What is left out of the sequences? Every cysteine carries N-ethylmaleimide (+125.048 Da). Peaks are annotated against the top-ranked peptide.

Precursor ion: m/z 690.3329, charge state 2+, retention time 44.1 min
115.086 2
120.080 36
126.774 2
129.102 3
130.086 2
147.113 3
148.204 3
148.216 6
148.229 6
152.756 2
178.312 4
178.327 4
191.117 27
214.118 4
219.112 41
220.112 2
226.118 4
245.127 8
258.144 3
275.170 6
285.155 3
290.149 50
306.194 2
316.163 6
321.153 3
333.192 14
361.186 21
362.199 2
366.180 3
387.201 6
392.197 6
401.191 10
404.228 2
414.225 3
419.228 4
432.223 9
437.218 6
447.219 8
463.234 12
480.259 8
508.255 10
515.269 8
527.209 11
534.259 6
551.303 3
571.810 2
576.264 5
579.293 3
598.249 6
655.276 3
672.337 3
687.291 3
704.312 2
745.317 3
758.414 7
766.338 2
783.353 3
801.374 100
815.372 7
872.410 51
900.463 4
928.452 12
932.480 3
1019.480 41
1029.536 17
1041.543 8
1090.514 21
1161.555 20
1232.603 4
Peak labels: 801.374 y(7), 872.410 y(8), 290.149 b(3), 1019.480 y(9), 219.112 b(2), 120.080 imm. F, 191.117 a(2), 1090.514 y(10), 361.186 b(4), 1161.555 y(11), 333.192 a(4), 527.209 int PQEGD, 508.255 b(5), 401.191 y(7)^2, 480.259 a(5), 447.219 y(4), 316.163 int FAP, 275.170 y(2), 387.201 int AFAP, 576.264 y(5), 226.118 int PQ, 214.118 int AAA, 1232.603 y(12), 258.144 y(2)-NH3, 579.293 b(6), 147.113 y(1), 687.291 y(6)-NH3, 129.102 y(1)-H2O, 130.086 y(1)-NH3
Plausible peptides: {"FAAAFAPQEGDQK": "99%"}
PTMs: none
Calculated monoisotopic mass: 1378.6517 Da
Precursor mass error: -0.3 ppm
Neutral mass: 1378.651 Da

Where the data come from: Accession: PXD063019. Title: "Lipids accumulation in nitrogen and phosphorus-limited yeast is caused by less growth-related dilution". Species listed for the study: Yarrowia lipolytica and Rhodotorula toruloides. The protease here was trypsin. The fragments were produced by HCD.